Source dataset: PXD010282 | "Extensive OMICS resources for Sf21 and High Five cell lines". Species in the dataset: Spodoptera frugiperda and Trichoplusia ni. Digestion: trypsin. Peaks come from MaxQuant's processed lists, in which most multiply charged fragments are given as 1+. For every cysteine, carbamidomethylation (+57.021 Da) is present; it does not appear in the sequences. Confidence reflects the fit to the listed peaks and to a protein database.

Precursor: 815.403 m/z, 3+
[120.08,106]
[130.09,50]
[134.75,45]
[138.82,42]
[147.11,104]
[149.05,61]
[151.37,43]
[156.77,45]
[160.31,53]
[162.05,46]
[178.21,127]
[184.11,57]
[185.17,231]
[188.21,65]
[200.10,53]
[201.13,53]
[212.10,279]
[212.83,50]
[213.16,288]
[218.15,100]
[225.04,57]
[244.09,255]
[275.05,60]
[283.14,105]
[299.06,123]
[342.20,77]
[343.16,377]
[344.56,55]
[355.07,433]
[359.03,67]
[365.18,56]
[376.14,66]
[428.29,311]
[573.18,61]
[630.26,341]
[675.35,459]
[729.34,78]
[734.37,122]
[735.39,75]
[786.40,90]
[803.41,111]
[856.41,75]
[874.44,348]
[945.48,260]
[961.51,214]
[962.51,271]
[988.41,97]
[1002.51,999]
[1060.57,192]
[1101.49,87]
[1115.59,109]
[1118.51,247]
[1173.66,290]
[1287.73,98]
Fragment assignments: 147.11 y1; 218.15 y2; 428.29 y4; 675.35 y6; 803.41 y7; 874.44 y8; 945.48 y9; 1002.51 y10; 1115.59 y11; 213.16 b2; 342.20 b3; 856.41 b8; 1118.51 b10; 130.09 y1-NH3; 201.13 y2-NH3; 1101.49 b10-NH3; 185.17 a2; 184.11 int(PN-CO); 200.10 int(AQ); 212.10 int(PN); 283.14 int(PGQ); 630.26 int(PGQTMD); 120.08 F immonium
Candidate sequences:
1. VLEPGQTMDFPNIGAAQCSPLAK (confidence 0.99)
Elemental formula: C106H170N28O34S2; Matched intensity: 57%; Bond coverage: 13 of 22; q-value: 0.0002; Precursor neutral mass: 2443.187 Da; Stretches of unproven order: V1-L2, P4-M8, D9-F10, P11-N12, C18-S19, P20-L21